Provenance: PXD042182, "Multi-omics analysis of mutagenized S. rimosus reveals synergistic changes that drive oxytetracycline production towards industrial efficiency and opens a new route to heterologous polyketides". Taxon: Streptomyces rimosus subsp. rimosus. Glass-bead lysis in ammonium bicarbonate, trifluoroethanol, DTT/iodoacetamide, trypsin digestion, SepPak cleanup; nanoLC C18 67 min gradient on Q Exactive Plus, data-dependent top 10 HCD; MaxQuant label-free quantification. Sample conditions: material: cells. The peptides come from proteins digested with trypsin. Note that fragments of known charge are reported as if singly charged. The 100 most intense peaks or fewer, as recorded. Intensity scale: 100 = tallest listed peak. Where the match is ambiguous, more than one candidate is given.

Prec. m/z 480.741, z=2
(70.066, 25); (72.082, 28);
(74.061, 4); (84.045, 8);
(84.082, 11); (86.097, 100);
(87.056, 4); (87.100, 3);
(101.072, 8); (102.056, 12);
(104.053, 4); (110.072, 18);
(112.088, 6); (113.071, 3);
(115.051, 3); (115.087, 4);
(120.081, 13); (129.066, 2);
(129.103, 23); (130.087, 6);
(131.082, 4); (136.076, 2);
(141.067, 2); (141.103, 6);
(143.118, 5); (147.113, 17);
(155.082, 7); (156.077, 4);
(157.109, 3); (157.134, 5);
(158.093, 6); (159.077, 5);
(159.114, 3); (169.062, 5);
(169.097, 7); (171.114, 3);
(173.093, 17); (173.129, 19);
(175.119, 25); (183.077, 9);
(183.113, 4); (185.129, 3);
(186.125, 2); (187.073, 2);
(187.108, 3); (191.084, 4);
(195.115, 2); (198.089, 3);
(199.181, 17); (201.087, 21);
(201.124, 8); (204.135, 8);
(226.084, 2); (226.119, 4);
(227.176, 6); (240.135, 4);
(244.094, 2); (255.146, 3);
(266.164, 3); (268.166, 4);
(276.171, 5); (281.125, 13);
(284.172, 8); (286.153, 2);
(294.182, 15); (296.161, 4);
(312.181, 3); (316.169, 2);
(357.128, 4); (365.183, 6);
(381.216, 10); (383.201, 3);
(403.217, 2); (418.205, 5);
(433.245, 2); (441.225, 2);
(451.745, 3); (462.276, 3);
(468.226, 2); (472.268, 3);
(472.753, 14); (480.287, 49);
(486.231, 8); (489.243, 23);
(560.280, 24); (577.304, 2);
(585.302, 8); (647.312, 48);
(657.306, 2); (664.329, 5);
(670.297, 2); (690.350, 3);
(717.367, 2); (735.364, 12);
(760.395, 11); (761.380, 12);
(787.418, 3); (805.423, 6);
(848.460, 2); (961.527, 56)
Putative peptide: EALSAANER (confidence 0.99)
Modified residues: none | Share of listed intensity explained: 36% | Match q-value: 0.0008 | Protein: Chaperone protein ClpB (clpB, A0ABY3Z426)
Matched peaks:
86.097: Imm-L/I
647.312: y(6)
175.119: y(1)
560.280: y(5)
489.243: y(4)
201.087: b(2)
173.093: a(2)
102.056: a(1)
760.395: y(7)
183.077: b(2)-H2O
84.045: Imm-E-H2O
158.093: y(1)-NH3
112.088: Imm-R-NH3
418.205: y(3)
87.056: Imm-N
296.161: b(3)-H2O
87.100: Imm-L/I iso1
157.109: y(1)-H2O
286.153: y(2)-H2O